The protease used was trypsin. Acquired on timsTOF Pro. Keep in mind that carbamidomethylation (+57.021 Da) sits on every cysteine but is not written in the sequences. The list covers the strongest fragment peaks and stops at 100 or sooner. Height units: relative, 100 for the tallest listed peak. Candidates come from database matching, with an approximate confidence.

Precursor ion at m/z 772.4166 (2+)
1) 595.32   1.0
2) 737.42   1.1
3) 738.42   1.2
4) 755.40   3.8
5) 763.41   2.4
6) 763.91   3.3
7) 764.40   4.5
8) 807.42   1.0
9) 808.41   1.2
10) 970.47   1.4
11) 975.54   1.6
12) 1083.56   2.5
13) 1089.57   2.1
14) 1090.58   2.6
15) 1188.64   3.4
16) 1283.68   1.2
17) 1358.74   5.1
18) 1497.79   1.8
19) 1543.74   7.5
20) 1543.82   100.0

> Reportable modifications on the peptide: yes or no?
No modifications to list.

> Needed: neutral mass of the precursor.
M = (m/z − 1.00728) × 2 = 1542.819 Da.

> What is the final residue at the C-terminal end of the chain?
The residue is lysine (K).

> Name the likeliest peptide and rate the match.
{"GQGLVNTHYLTVNK": "confident, 99%"}

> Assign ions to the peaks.
737.42 = y6; 763.41 = p-18^2+; 763.91 = p-17^2+; 764.40 = p-17^2+ isotope; 807.42 = b8; 970.47 = b9; 975.54 = y8; 1083.56 = b10; 1089.57 = y9; 1090.58 = y9 isotope; 1188.64 = y10; 1283.68 = b12; 1358.74 = y12; 1543.82 = p

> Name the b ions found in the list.
b8, b9, b10 and b12.

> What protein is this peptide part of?
Complement C3 (GSONMT00020946001, A0A060XVF4, Oncorhynchus mykiss), residues 510 to 523 (not unique: other genes encoding it, 2).

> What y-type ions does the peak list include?
y6, y8, y9, y10 and y12.